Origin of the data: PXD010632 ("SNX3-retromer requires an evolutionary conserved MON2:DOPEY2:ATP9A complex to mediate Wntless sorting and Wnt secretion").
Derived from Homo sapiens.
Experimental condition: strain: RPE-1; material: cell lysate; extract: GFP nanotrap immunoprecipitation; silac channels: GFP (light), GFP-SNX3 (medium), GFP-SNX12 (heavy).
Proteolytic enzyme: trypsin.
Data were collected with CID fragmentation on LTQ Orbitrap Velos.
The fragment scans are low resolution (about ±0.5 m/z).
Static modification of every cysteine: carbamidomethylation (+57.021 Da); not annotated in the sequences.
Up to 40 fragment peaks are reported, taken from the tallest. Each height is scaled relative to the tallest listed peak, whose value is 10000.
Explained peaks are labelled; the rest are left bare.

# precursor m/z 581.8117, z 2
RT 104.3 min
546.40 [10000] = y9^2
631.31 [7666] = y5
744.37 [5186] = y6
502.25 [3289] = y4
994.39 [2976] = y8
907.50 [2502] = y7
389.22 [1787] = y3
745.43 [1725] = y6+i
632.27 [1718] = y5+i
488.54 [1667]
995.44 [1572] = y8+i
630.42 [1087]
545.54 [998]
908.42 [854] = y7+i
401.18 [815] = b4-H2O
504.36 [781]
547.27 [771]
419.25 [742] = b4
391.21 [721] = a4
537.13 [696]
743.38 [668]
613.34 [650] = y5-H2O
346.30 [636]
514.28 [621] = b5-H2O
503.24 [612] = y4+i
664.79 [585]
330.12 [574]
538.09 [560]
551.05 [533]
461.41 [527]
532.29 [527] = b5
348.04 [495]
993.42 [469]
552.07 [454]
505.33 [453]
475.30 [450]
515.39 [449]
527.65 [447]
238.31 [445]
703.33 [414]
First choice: APSYIEIFGR(+10.01) (prob. 99%)
Modified residues: a heavy SILAC label on R10 | Elemental formula: C48[13C]6H81N9[15N]4O15 | Calculated mass: 1161.6058 Da | Precursor error: +2.6 ppm | Share of listed intensity explained: 76% | Cleavages seen: 7 of 9 | Protein match: E3 ubiquitin-protein ligase UBR4 (UBR4, Q5T4S7) | Measured neutral mass: 1161.609 Da | Order taken from the database: F8-R10